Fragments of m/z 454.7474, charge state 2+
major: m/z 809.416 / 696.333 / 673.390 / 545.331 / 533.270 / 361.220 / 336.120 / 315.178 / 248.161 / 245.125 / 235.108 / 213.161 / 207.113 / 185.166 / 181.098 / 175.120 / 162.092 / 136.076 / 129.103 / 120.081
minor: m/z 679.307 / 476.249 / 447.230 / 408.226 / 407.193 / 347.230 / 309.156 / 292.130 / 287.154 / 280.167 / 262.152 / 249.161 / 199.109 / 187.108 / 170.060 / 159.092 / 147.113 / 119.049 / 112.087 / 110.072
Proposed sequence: VLYGDVSR
Probability: 99%
Competing matches: nothing close
Modified residues: none; Theoretical neutral mass: 907.4763 Da; Mass error: +4.3 ppm; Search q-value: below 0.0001; Source protein: YARHG domain-containing protein (HMPREF9195_00925, A0AA87TF54); Position in protein: 46-53; Measured neutral mass: 907.480 Da; Residues whose order the peaks leave open: none
Matched peaks: y1 (175.120) | y2 (262.152) | y3 (361.220) | y4 (476.249) | y5 (533.270) | y6 (696.333) | y7 (809.416) | b2 (213.161) | y2-NH3 (245.125) | y6-NH3 (679.307) | a2 (185.166) | int(VS) (187.108) | int(YGD) (336.120) | immonium R-NH3 (112.087) | immonium Y (136.076)
Probably co-isolated: SFGAPTVTK (2+), giving y1 (147.113) | b2 (235.108) | y2 (248.161) | b3 (292.130) | y3 (347.230) | y5 (545.331) | y7 (673.390)

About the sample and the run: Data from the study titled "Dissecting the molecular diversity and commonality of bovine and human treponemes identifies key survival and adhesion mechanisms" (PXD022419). Conditions of this sample: material: cell pellet. The protein sample was treated with trypsin for digestion. Spectra were acquired on Q Exactive.